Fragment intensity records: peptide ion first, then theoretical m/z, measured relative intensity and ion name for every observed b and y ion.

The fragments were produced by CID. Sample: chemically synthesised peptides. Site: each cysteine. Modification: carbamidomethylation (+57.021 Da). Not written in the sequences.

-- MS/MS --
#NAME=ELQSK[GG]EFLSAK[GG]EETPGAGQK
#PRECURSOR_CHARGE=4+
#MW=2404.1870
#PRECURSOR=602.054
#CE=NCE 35
  Ion m/z    height Annotation
=============================
  230.629         1      y5^2
  243.134         8        b2
  275.171         4        y2
  279.156        63      y6^2
  329.680         6      y7^2
  332.193         5        y3
  350.685         2      b5^2
  371.193         7        b3
  386.863         2     y10^3
  394.201         2      y8^2
  403.230         6        y4
  415.206         4      b6^2
  439.553         8     y12^3
  458.225        12        b4
  460.251        20        y5
  477.248         9     y13^3
  488.740        16      b7^2
  497.260         4     b11^3
  526.270        10     y14^3
  540.274         9     b12^3
  545.282        29      b8^2
  557.304        89        y6
  569.285        30     y15^3
  579.791        65     y10^2
  583.288        45     b13^3
  588.798        54      b9^2
  615.310        38     y11^2
  616.971        15     b14^3
  624.317        14     b10^2
  649.322        21     b15^3
  658.352       100        y7
  668.329         5     b16^3
  679.008        21     y17^3
  692.008         5     b17^3
  700.362        11        b5
  711.015        11     b18^3
  715.368        35     y13^2
  721.694        26     y18^3
  745.386        13     b11^2
  753.701         8     b19^3
  759.389        14     y19^3
  787.394         8        y8
  788.902        32     y14^2
  809.907        10     b12^2
  829.405        10        b6
  853.423         7     y15^2
  874.429         9     b13^2
  916.437        18        y9
  924.952        17     b14^2
  973.479         1     b15^2
  974.492         2     y16^2
  976.473         6        b7
 1089.557         3        b8
 1158.575         1       y10
 1229.612         1       y11

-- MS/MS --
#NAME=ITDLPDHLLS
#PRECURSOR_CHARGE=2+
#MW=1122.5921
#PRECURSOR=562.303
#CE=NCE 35
  Ion m/z    height Annotation
=============================
  215.139        10        b2
  219.134         2        y2
  330.166        18        b3
  397.724         3      y7^2
  443.250        21        b4
  453.240        19      b8^2
  455.237         1      y8^2
  469.277         2        y4
  505.761         4      y9^2
  509.782       100      b9^2
  540.303         4        b5
  584.304         2        y5
  681.357        52        y6
  792.389         2        b7
  794.441         8        y7
  905.473        21        b8
  909.468        33        y8
 1010.515         5        y9
 1018.557        12        b9

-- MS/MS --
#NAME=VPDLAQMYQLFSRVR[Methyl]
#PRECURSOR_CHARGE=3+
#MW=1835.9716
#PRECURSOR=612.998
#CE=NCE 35
  Ion m/z    height Annotation
=============================
  541.809         7      y8^2
  607.329         7      y9^2
  671.358        14     y10^2
  706.877        54     y11^2
  763.419        32     y12^2
  820.932       100     y13^2
  869.459        68     y14^2

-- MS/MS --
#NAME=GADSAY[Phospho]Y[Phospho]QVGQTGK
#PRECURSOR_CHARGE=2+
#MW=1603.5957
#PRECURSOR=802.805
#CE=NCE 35
  Ion m/z    height Annotation
=============================
  244.093         7        b3
  305.182        15        y3
  331.125         6        b4
  359.198         4      y7^2
  402.162        13        b5
  433.241         7        y4
  480.713         4      y8^2
  490.262       100        y5
  589.330        39        y6
  602.228        11      y9^2
  637.746        21     y10^2
  645.192        20        b6
  681.262        36     y11^2
  717.389        36        y7
  738.776        64     y12^2
  774.294        10     y13^2
  888.221        13        b7
  960.419        44        y8
 1016.280        30        b8
 1115.348        79        b9
 1172.370         8       b10
 1203.448        66        y9
 1274.485        17       y10
 1300.428        22       b11
 1361.517         4       y11
 1401.476         7       b12
 1458.497         8       b13

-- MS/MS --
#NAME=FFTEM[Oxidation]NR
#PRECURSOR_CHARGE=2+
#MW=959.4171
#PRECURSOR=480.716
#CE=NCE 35
  Ion m/z    height Annotation
=============================
  289.162         3        y2
  295.144        29        b2
  333.647         4      y5^2
  396.192         6        b3
  407.182         4      y6^2
  436.197         6        y3
  525.234         1        b4
  565.240        11        y4
  666.288       100        y5
  672.270         1        b5
  813.356         3        y6

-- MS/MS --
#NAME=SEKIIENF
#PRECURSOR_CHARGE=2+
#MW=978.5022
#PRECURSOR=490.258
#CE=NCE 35
  Ion m/z    height Annotation
=============================
  166.086        59        y1
  217.082        20        b2
  280.129        52        y2
  345.177        14        b3
  350.697         5      b6^2
  382.221         2      y6^2
  407.719        73      b7^2
  409.172        61        y3
  446.742         9      y7^2
  458.261        64        b4
  522.256        27        y4
  571.345       100        b5
  635.340        23        y5
  700.388        70        b6
  763.435        45        y6
  814.430        68        b7

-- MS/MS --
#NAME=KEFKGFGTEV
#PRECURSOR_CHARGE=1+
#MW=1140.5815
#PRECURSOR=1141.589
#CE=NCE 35
  Ion m/z    height Annotation
=============================
  348.177         2        y3
  533.308         2        b4
  552.266         1        y5
  590.330        19        b5
  609.288         4        y6
  737.383         5        y7
  794.420        64        b7
  895.467        11        b8
 1013.494         4        y9
 1024.510       100        b9

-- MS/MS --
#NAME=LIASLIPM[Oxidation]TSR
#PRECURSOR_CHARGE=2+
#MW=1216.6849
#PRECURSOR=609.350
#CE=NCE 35
  Ion m/z    height Annotation
=============================
  227.175        16        b2
  298.213         9        b3
  363.199         2        y3
  385.245        20        b4
  496.266        20      y9^2
  498.329        76        b5
  510.234         2        y4
  720.371       100        y6
  833.455        20        y7
  920.487        24        y8
  991.524        53        y9